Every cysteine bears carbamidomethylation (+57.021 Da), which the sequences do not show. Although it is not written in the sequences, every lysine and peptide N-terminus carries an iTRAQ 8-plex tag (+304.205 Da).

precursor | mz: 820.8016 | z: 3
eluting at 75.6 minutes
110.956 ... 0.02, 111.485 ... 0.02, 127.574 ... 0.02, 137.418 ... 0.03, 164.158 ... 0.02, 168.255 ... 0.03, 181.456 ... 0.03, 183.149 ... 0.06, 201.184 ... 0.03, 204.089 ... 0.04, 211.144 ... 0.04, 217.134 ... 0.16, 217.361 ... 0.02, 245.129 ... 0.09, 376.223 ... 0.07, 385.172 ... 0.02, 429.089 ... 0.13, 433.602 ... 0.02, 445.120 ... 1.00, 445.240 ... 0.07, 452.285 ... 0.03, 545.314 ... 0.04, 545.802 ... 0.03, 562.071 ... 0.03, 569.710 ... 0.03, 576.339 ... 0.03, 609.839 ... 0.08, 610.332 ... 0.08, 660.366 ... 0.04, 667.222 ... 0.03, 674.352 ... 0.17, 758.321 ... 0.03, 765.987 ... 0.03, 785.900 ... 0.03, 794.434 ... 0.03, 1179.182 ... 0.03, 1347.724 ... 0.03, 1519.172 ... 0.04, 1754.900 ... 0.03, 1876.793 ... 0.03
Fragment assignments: 376.223 (y3), 576.339 (b2), 452.285 (b5²⁺), 545.314 (b7²⁺), 609.839 (b8²⁺), 1347.724 (b9), 674.352 (b9²⁺), 660.366 (b3-NH3), 1754.900 (b13-NH3), 610.332 (b8²⁺ isotope)
Best candidate: RDTLLGEEELPLTSLLPFL (highly likely, 90%)
Formula: C106[13C]7H186N25[15N]O34 | Calculated mass: 2459.3830 Da | Precursor mass error: -0.0 ppm | Intensity explained: 22% | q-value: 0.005 | Source protein: C2 calcium-dependent domain containing 4C (C2cd4c, A0ABK0LDH7) | Protein positions: 404-422 | Observed mass: 2459.383 Da | Stretches of unproven order: R1-D2, T3-L5, G6-E7, L10-L16, P17-L19

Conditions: Taxonomy: Rattus rattus. Sample conditions: material: INS-1E insulinoma cells; strain: INS-1E. Digested with trypsin. Instrument: LTQ Orbitrap Velos (fragmentation by HCD).